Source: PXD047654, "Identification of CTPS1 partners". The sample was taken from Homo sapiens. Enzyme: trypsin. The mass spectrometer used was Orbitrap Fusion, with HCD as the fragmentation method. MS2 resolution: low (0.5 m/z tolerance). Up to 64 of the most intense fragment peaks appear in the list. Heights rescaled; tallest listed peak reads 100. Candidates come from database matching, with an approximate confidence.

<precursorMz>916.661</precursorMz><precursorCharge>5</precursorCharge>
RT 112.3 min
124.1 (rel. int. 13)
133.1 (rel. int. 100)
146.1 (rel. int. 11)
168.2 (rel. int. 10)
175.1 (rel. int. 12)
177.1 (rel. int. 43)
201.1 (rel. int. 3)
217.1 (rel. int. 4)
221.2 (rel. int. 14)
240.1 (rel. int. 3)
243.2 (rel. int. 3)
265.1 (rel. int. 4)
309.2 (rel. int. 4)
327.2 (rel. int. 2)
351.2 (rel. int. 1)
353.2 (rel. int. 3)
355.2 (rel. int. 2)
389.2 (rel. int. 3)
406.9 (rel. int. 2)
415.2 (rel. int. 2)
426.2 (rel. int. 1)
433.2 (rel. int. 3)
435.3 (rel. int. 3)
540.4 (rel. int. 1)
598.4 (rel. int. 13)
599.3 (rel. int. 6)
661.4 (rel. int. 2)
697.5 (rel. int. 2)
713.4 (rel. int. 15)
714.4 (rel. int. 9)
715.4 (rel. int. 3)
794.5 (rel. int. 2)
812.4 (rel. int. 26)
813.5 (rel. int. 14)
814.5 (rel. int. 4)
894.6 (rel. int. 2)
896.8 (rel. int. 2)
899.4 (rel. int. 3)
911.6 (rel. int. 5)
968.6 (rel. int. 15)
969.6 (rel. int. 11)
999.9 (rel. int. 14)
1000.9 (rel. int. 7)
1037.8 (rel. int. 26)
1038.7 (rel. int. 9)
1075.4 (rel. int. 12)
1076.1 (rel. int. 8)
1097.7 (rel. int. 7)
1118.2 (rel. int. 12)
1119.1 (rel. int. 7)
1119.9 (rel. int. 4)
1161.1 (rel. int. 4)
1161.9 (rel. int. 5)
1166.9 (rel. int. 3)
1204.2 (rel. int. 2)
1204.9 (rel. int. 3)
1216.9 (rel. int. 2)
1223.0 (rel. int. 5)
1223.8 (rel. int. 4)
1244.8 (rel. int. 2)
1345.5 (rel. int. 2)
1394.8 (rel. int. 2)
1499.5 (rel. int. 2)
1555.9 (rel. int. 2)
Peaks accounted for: y(1) +R (175.1) | y(3) +FL (435.3) | y(4) +Y (598.4) | y(5) +D (713.4) | y(6) +V (812.4) | y(7) +V (911.6) | y(8) +G (968.6) | y(9) +Q(+0.98) (1097.7) | b(2) +IS (201.1) | b(27)+++ (1037.8) | y(6)-H2O (794.5) | y(7)-NH3 (894.6) | y(4) isotope (599.3) | y(5) isotope (714.4) | y(6) isotope (813.5) | y(8) isotope (969.6)
Best match: ISM(+15.99)FCHVEPEQVICVHDVSSIYRVPLLLEEQ(+0.98)GVVDYFLR (prob. 0.60) / ISM(+15.99)FCHVEPEQ(+0.98)VICVHDVSSIYRVPLLLEEQGVVDYFLR (prob. 0.10)
The peaks do not settle the modification site.
Neutral mass: 4578.269 Da